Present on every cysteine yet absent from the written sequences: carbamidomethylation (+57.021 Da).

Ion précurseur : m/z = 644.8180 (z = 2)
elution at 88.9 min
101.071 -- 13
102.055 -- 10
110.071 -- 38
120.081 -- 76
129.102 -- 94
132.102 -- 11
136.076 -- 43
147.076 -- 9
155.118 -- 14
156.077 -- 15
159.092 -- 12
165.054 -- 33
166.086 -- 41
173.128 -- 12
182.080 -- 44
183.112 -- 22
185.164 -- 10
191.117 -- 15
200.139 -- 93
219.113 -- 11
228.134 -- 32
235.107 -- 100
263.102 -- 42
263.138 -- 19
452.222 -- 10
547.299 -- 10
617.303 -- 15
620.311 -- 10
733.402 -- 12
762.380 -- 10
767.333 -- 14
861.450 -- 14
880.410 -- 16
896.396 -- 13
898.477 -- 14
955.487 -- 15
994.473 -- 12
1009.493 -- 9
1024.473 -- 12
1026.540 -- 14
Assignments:
- y(1), 166.086
- y(6), 617.303
- y(9), 898.477
- y(11), 1026.540
- b(2), 263.102
- b(11), 1024.473
- a(2), 235.107
- imm H, 110.071
- imm F, 120.081
First choice: DFAGPAIHGSAVF
Estimated confidence: confident
Modified residues: none; Elemental formula: C60H85N15O17; Calculated monoisotopic mass: 1287.6248 Da; Precursor mass error: -2.6 ppm; Intensity explained: 35%; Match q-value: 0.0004; Protein match: Non-selective voltage-gated ion channel VDAC2 (VDAC2, P45880); Location: 143-155; Taxon: Homo sapiens; Residues whose order the peaks leave open: D1-F2, A3-G4, P5-I7, H8-A11

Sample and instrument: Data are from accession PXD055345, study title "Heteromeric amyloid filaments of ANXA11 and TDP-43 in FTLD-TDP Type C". Organism(s): Homo sapiens. Recorded for this sample: material: prefrontal cortex, sarkosyl-insoluble filament extract; clinical group: FTLD-TDP type C; extract: sarkosyl-insoluble, chymotrypsin digest; fraction: 5. Digestion: chymotrypsin. The measurements used Q Exactive Plus as the mass spectrometer and HCD for fragmentation.